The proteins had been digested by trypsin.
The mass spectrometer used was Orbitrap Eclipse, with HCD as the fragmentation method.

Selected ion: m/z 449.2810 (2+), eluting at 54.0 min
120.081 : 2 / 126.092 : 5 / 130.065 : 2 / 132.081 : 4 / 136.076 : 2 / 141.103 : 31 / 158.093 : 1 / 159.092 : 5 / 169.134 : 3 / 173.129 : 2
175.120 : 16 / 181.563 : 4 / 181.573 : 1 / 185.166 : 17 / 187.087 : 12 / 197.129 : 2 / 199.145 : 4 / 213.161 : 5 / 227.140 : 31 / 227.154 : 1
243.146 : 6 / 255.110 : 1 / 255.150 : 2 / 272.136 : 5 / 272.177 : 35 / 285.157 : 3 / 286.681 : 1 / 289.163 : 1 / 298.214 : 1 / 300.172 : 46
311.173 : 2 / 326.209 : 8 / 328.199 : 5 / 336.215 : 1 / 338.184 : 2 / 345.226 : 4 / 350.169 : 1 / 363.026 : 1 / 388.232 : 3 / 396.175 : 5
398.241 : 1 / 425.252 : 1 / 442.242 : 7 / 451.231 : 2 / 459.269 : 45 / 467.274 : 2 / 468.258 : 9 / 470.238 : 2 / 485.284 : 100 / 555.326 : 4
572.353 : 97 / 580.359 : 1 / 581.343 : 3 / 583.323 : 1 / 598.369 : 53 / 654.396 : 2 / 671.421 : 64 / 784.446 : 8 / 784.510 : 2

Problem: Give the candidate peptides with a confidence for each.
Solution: [Acetyl]-AIVINK[Acetyl]R
Probability correct: 99%
Lower-ranked matches: none close

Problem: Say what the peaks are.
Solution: 126.092 [Imm-K(ac)-NH3] | 158.093 [y1-NH3+] | 175.120 [y1+] | 185.166 [internal IV-CO] | 199.145 [a2+] | 213.161 [internal IV] | 227.140 [b2+] | 285.157 [internal NK[Acetyl]] | 286.681 [y4++] | 298.214 [a3+] | 326.209 [b3+] | 328.199 [y2-NH3+] | 336.215 [y5++] | 345.226 [y2+] | 398.241 [internal INK[Acetyl]] | 442.242 [y3-NH3+] | 459.269 [y3+] | 555.326 [y4-NH3+] | 572.353 [y4+] | 654.396 [y5-NH3+] | 671.421 [y5+] | 784.510 [y6+]

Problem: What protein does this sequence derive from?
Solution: Monothiol glutaredoxin-7 (GRX7, P38068), residues 2 to 8.

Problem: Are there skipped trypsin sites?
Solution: Missed sites: 0.

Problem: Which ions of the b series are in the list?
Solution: b2 and b3.